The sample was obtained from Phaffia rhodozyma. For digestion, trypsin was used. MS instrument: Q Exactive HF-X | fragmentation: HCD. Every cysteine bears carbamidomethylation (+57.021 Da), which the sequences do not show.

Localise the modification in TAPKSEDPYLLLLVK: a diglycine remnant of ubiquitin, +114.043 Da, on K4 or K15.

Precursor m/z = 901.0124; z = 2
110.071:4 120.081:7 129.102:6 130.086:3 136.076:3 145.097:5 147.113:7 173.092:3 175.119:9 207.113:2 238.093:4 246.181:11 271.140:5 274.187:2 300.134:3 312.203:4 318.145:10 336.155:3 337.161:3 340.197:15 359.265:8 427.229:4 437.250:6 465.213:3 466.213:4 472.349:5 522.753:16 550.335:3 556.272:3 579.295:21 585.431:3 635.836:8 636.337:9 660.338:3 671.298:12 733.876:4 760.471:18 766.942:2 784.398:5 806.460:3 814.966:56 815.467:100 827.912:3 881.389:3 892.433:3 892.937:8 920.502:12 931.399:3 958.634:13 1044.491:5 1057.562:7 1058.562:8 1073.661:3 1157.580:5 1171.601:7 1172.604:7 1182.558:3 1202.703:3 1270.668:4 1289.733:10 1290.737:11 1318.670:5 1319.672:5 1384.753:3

The modification is located at K4, i.e. TAPK[GG]SEDPYLLLLVK. Checked against y2 at 246.181, y8 at 958.634 and y11 at 1289.733: K4 fits, no fit for K15.

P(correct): 0.99
Fragment matches: 129.102 y1-H2O | 130.086 y1-NH3 | 136.076 imm(Y) | 145.097 a2 | 147.113 y1 | 173.092 b2 | 246.181 y2 | 359.265 y3 | 427.229 int(PK[GG]S) | 472.349 y4 | 556.272 int(PK[GG]SE) | 585.431 y5 | 671.298 int(PK[GG]SED) | 806.460 y13-NH3++ | 814.966 y13++ | 815.467 y13++ 13C | 958.634 y8 | 1073.661 y9 | 1202.703 y10 | 1289.733 y11 | 1290.737 y11 13C